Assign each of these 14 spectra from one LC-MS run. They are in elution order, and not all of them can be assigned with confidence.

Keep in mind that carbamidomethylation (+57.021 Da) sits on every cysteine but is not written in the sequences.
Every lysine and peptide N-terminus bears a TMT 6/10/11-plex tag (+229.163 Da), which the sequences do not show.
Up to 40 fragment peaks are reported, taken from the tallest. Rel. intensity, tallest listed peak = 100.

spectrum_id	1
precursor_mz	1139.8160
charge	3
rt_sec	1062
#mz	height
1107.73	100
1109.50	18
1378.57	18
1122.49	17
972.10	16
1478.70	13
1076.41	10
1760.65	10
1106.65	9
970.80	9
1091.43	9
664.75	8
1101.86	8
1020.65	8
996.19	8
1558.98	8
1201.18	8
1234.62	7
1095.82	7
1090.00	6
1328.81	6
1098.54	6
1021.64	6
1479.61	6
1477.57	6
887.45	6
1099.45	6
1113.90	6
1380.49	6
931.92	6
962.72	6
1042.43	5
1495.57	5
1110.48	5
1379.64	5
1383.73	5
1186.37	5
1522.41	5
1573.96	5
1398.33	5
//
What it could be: {"GSQGGGGGGSSSSSVVS[Phospho]SGGDEGYGTGGGGSSATSGGR": 0.20, "GSQGGGGGGSSSSSVVSS[Phospho]GGDEGYGTGGGGSSATSGGR": 0.15}
Observed mass: 3416.426 Da
Identified fragments (top candidate): 664.75 is y16^2+, 887.45 is y21^2+, 931.92 is b21-H3PO4^2+, 970.80 is y22^2+, 972.10 is b21-H2O^2+, 1020.65 is y23^2+, 1091.43 is y14-NH3, 1106.65 is b24-H3PO4^2+, 1234.62 is b26^2+, 1378.57 is b15, 1379.64 is b15 M+1, 1477.57 is b16, 1522.41 is y36^2+

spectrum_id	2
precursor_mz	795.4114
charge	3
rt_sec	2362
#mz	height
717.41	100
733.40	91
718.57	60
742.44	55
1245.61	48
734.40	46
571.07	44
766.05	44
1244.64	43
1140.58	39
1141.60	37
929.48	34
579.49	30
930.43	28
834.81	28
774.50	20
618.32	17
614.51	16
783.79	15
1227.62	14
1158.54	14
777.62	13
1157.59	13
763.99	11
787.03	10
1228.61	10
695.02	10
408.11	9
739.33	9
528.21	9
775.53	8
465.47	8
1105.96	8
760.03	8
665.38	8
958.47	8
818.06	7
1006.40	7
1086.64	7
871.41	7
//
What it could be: {"ATSEVPGSQASPNPVPGD[Dehydrated]GLHR": 0.75}
Observed mass: 2383.212 Da
Identified fragments: 465.47 is y9^2+, 571.07 is y11^2+, 579.49 is b10^2+ or y5, 614.51 is y12^2+, 618.32 is b4, 717.41 is b5, 718.57 is b5 M+1, 733.40 is y7, 734.40 is y7 M+1, 834.81 is y17^2+, 871.41 is b7, 929.48 is y9, 958.47 is b8, 1086.64 is b9, 1105.96 is b21^2+, 1140.58 is y11, 1157.59 is b10, 1227.62 is y12, 1228.61 is y12 M+1, 1244.64 is b11

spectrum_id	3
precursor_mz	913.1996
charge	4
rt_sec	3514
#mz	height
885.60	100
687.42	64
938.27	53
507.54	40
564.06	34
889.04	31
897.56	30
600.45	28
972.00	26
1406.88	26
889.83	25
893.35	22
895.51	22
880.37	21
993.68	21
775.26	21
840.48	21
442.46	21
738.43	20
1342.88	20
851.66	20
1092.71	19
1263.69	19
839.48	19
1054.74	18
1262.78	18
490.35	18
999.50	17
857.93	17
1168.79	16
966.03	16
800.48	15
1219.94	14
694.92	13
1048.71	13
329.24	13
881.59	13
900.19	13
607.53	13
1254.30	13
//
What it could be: {"YISGPHELSTSQNDNAHLQCSLQTTM[Oxidation]NK with an M+1 precursor": 0.30, "YISGPHELSTSQN[Deamidated]DNAHLQCSLQTTM[Oxidation]NK": 0.25, "YISGPHELSTSQNDN[Deamidated]AHLQCSLQTTM[Oxidation]NK": 0.10, "YISGPHELSTSQ[Deamidated]NDNAHLQCSLQTTM[Oxidation]NK": 0.10}
Observed mass: 3648.769 Da (M+1 peak)
Identified fragments (top candidate): 490.35 is y2, 507.54 is b7^2+, 564.06 is b8^2+, 607.53 is b9^2+, 738.43 is y4, 839.48 is y5, 880.37 is b14^2+, 889.04 is y13^2+, 1048.71 is y26^3+

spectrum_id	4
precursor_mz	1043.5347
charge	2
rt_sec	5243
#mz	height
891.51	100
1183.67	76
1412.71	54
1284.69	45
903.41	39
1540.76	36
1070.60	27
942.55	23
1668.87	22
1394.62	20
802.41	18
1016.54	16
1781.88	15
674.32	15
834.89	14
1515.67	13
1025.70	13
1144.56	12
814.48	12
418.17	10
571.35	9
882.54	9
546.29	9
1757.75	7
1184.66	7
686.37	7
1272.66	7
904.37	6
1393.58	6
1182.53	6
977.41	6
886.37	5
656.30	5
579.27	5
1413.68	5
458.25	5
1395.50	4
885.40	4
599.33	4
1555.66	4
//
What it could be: {"VEIDQQQLTQQQLN[Deamidated]GN": 0.85, "VEIDQQQLTQQQLNGN[Deamidated]": 0.10}
Modified residues: deamidation on N14
Mass error: +0.3 ppm
Source protein: PHD finger protein 6 (PHF6, Q8IWS0)
Protein's organism: Homo sapiens
Observed mass: 2085.055 Da
Identified fragments (top candidate): 418.17 is y4, 458.25 is b2, 546.29 is y5, 571.35 is b3, 656.30 is y6-H2O, 674.32 is y6, 686.37 is b4, 802.41 is y7, 814.48 is b5, 885.40 is y8-H2O, 886.37 is y8-NH3, 903.41 is y8, 904.37 is y8 M+1, 942.55 is b6, 1016.54 is y9, 1070.60 is b7, 1144.56 is y10, 1183.67 is b8, 1184.66 is b8 M+1, 1272.66 is y11, 1284.69 is b9, 1394.62 is b10-H2O, 1395.50 is b10-H2O M+1, 1412.71 is b10, 1413.68 is b10 M+1, 1515.67 is y13, 1540.76 is b11, 1668.87 is b12, 1757.75 is y15, 1781.88 is b13

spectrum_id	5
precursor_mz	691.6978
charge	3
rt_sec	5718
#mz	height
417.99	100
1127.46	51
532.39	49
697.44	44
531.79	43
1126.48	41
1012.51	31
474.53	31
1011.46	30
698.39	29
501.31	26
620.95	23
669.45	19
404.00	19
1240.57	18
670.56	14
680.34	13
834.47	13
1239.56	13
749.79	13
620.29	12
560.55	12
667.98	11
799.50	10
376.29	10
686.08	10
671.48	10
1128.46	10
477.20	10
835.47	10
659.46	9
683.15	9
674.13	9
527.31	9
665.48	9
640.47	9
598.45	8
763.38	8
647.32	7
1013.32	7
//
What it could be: {"TGLPVHIN[Deamidated]GCFAVTSNR": 0.98}
Modified residues: deamidation on N8
Mass error: +1.9 ppm
Source protein: Sacsin (SACS, Q9NZJ4)
Protein's organism: Homo sapiens
Observed mass: 2072.072 Da
Identified fragments: 376.29 is y3, 417.99 is b6^2+, 474.53 is b7^2+, 477.20 is y4, 501.31 is b3, 531.79 is b8^2+, 560.55 is b9^2+, 598.45 is b4, 620.29 is y11^2+, 640.47 is b10^2+, 647.32 is y6, 669.45 is a5, 697.44 is b5, 749.79 is b12^2+, 834.47 is b6, 1011.46 is y9, 1126.48 is y10, 1239.56 is y11

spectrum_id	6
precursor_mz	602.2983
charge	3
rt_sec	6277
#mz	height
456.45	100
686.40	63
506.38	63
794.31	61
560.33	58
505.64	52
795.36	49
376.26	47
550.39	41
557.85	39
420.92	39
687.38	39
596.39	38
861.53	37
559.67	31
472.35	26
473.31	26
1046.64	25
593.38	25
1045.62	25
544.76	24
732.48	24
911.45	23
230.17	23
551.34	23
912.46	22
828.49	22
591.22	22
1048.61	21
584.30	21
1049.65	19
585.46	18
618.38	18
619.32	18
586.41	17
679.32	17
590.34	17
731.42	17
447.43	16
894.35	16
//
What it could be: {"MPDLPGAVDEPYDR with an M+1 precursor": 0.90}
Modified residues: only the fixed ones
Source protein: Kynurenine--oxoglutarate transaminase 1 (KYAT1, Q16773)
Protein's organism: Homo sapiens
Observed mass: 1803.873 Da (M+1 peak)
Identified fragments: 447.43 is y7^2+ or b7-H2O^2+, 456.45 is b7^2+, 505.64 is b8^2+, 550.39 is y4, 559.67 is y10^2+, 679.32 is y5, 686.40 is b4, 794.31 is y6, 911.45 is b7

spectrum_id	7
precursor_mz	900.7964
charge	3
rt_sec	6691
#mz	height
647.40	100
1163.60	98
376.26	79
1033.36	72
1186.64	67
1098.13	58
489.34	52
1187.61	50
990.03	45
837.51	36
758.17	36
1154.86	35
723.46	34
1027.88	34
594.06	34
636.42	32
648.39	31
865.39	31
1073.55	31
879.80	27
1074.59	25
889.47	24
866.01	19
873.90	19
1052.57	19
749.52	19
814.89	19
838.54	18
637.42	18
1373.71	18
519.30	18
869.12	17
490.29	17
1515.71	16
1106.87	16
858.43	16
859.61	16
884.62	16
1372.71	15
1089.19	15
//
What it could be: {"AAFQPNSQIGEEM[Oxidation]SQNSFIK": 0.99}
Modified residues: oxidation on M13
Mass error: +1.6 ppm
Source protein: Apoptotic chromatin condensation inducer in the nucleus (ACIN1, Q9UKV3)
Protein's organism: Homo sapiens
Observed mass: 2699.367 Da
Identified fragments: 376.26 is y1, 489.34 is y2, 490.29 is y2 M+1, 519.30 is b3, 636.42 is y3, 647.40 is b4, 648.39 is b4 M+1, 723.46 is y4, 758.17 is y11^2+, 814.89 is y12^2+, 837.51 is y5, 838.54 is y5 M+1, 858.43 is b6, 1027.88 is y16^2+, 1033.36 is b17^2+, 1052.57 is y7, 1073.55 is b8, 1074.59 is b8 M+1, 1106.87 is b18^2+, 1186.64 is b9, 1187.61 is b9 M+1, 1372.71 is b11

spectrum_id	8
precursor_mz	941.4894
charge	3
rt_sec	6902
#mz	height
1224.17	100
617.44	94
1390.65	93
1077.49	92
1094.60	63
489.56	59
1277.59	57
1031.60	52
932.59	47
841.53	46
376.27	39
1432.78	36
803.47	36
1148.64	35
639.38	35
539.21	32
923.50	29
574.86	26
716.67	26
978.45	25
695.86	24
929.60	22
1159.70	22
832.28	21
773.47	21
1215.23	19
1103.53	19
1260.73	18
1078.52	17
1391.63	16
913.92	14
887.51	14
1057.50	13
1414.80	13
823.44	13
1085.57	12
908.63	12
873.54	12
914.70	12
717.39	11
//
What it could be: {"M[Oxidation]ESADQAVAELN[Deamidated]GTQVESVQLK": 0.95}
Modified residues: oxidation on M1 and deamidation on N12
Mass error: +1.5 ppm
Source protein: Negative elongation factor E (NELFE, P18615)
Protein's organism: Homo sapiens
Observed mass: 2821.446 Da
Identified fragments: 376.27 is y1, 489.56 is y2, 574.86 is b9^2+, 617.44 is y3, 639.38 is b10^2+, 695.86 is b11^2+, 717.39 is y11^2+, 773.47 is y12^2+, 803.47 is y5, 823.44 is b14-H2O^2+, 832.28 is b14^2+, 873.54 is y14^2+, 887.51 is b15-H2O^2+, 923.50 is y15^2+, 932.59 is y6, 978.45 is b7, 1031.60 is y7, 1077.49 is b8, 1078.52 is b8 M+1, 1094.60 is b19-H2O^2+, 1103.53 is b19^2+, 1148.64 is b9, 1159.70 is y8, 1260.73 is y9, 1277.59 is b10, 1390.65 is b11, 1391.63 is b11 M+1, 1414.80 is y11-H2O, 1432.78 is y11

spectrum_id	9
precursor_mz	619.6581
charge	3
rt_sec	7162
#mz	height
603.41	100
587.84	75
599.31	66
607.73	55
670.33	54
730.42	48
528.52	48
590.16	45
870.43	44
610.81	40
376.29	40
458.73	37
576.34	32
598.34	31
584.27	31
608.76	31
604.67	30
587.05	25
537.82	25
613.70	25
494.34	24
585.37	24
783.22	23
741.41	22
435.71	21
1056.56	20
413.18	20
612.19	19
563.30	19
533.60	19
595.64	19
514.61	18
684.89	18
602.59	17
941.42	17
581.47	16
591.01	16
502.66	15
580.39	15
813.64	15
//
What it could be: {"WVSQWASLAAN[Deamidated]HTR": 0.95}
Modified residues: deamidation on N11
Mass error: -0.4 ppm
Source protein: Centrosomal protein of 170 kDa (CEP170, Q5SW79)
Protein's organism: Homo sapiens
Observed mass: 1855.952 Da
Identified fragments: 413.18 is y3, 435.71 is y8^2+, 494.34 is b6^2+, 537.82 is b7^2+, 599.31 is y5, 613.70 is precursor-H2O^3+, 670.33 is y6, 730.42 is b4, 870.43 is y8, 941.42 is y9, 1056.56 is b7-H2O

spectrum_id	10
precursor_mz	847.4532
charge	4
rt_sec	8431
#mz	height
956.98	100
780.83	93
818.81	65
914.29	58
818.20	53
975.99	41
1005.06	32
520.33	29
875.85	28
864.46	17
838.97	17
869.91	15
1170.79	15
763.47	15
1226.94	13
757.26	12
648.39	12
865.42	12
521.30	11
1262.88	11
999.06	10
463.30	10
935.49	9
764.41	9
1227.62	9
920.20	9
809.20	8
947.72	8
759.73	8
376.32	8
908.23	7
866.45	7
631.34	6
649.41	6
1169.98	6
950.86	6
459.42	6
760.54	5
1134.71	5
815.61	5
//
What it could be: {"VANDN[Deamidated]APEHALRPGFLSTFALATDQGSK": 0.40, "VAN[Deamidated]DNAPEHALRPGFLSTFALATDQGSK": 0.35, "VANDNAPEHALRPGFLSTFALATDQGSK with an M+1 precursor": 0.05}
Source protein: Ragulator complex protein LAMTOR3 (LAMTOR3, Q9UHA4)
Protein's organism: Homo sapiens
Observed mass: 3385.784 Da
Identified fragments (top candidate): 376.32 is y1, 463.30 is y2, 520.33 is y3, 521.30 is y3 M+1, 631.34 is y4-NH3, 648.39 is y4, 649.41 is y4 M+1, 763.47 is y5, 764.41 is y5 M+1, 780.83 is b20^3+, 818.20 is b21^3+, 864.46 is y6, 865.42 is y6 M+1, 875.85 is b23^3+ or y23-H2O^3+, 914.29 is b24^3+ or y24-H2O^3+, 920.20 is y24^3+, 935.49 is y7, 956.98 is b25^3+, 975.99 is b26^3+, 1134.71 is b19^2+, 1169.98 is b20^2+, 1226.94 is b21^2+

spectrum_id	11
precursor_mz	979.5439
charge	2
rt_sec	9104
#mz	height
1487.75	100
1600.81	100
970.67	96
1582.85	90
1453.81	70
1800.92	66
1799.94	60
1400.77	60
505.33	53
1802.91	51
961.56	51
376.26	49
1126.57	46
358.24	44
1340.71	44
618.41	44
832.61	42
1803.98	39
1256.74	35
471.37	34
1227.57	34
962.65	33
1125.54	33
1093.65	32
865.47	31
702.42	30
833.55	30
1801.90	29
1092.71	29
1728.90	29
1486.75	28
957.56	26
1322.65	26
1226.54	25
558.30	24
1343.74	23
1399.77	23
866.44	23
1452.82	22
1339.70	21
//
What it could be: {"QLSGSYMETLIEK with an M+1 precursor": 0.99}
Modified residues: only the fixed ones
Source protein: Probable helicase with zinc finger domain (HELZ, P42694)
Protein's organism: Homo sapiens
Observed mass: 1957.073 Da (M+1 peak)
Identified fragments: 358.24 is b1, 376.26 is y1, 471.37 is b2, 505.33 is y2, 558.30 is b3, 618.41 is y3, 702.42 is b5, 832.61 is y5, 865.47 is b6, 961.56 is y6, 962.65 is y6 M+1, 1092.71 is y7, 1125.54 is b8, 1226.54 is b9, 1322.65 is b10-NH3, 1339.70 is b10, 1399.77 is y10, 1452.82 is b11, 1486.75 is y11, 1582.85 is y12-NH3

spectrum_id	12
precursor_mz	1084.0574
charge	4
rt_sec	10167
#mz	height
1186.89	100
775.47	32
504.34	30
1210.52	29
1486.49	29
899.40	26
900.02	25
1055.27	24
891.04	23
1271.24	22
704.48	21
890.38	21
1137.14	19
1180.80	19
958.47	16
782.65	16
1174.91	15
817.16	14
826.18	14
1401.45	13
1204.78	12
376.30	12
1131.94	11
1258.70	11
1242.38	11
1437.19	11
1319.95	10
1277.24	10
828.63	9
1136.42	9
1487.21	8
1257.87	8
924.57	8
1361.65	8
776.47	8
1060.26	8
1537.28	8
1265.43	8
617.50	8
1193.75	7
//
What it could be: {"LPLQQHETASQTSFPDVYNEGTQAVTEENIASLQK with an M+1 precursor": 0.60, "LPLQQHETASQTSFPDVYN[Deamidated]EGTQAVTEENIASLQK": 0.10}
Observed mass: 4332.200 Da (M+1 peak)
Identified fragments (top candidate): 376.30 is y1, 504.34 is y2, 617.50 is y3, 704.48 is y4, 775.47 is y5, 776.47 is y5 M+1, 782.65 is b12^2+, 826.18 is b13^2+, 899.40 is b14^2+, 1055.27 is b17^2+, 1136.42 is b18^2+, 1186.89 is b30^3+, 1193.75 is b19^2+, 1361.65 is y10, 1401.45 is b23^2+, 1437.19 is b24^2+, 1486.49 is b25^2+

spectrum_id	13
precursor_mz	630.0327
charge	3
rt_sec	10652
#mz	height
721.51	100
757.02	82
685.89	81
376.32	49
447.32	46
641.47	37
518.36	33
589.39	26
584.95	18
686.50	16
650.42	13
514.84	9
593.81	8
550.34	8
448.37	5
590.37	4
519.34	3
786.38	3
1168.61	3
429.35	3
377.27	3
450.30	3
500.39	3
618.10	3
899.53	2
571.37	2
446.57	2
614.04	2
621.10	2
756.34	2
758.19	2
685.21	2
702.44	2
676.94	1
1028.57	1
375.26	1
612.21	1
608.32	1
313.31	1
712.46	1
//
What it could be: {"DQIAQ[Deamidated]LEASLAAAK": 0.50, "DQ[Deamidated]IAQLEASLAAAK": 0.45}
Source protein: Lamin-B1 (LMNB1, P20700)
Protein's organism: Homo sapiens
Observed mass: 1887.076 Da
Identified fragments (top candidate): 376.32 is y1, 377.27 is y1 M+1, 429.35 is y2-H2O, 447.32 is y2, 448.37 is y2 M+1, 450.30 is b6^2+, 500.39 is y3-H2O, 514.84 is b7^2+, 518.36 is y3, 519.34 is y3 M+1, 550.34 is b8^2+, 571.37 is y4-H2O, 584.95 is b9-H2O^2+, 589.39 is y4, 590.37 is y4 M+1, 593.81 is b9^2+, 641.47 is b10-H2O^2+, 650.42 is b10^2+, 685.89 is b11^2+, 702.44 is y5, 721.51 is b12^2+, 757.02 is b13^2+, 786.38 is b5, 899.53 is b6, 1028.57 is b7, 1168.61 is b9-H2O

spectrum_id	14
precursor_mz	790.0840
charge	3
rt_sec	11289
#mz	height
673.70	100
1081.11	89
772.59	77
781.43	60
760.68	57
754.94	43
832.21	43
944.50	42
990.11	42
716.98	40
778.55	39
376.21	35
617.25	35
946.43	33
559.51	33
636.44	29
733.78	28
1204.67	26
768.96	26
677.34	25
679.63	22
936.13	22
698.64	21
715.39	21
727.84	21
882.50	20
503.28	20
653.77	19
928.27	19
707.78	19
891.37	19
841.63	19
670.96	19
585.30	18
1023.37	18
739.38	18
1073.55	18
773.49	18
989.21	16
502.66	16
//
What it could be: {"LGSAADFLLDISETDLSSLTA": 0.60}
Observed mass: 2367.230 Da
Identified fragments: 617.25 is b10^2+, 673.70 is b11^2+, 716.98 is b12^2+, 772.59 is b13-H2O^2+, 781.43 is b13^2+, 832.21 is b14^2+, 891.37 is b7, 946.43 is b16^2+, 1023.37 is y10

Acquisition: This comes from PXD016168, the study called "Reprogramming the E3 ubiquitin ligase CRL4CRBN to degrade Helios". The sample comes from Homo sapiens. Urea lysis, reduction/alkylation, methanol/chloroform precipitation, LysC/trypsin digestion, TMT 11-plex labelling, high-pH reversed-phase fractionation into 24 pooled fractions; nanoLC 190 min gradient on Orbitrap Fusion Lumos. Experimental condition: run type: fraction series; strain: Jurkat; material: cells; health: T-cell acute lymphoblastic leukemia cell line; time: 4 hours; tmt channels: vehicle (DMSO) x3, ALV1 1 µM, ALV2 1 µM; fraction: 3. Protein cleavage by trypsin. Acquisition: CID on Orbitrap Fusion Lumos. Low-resolution MS/MS; allow 0.5 m/z on fragment masses.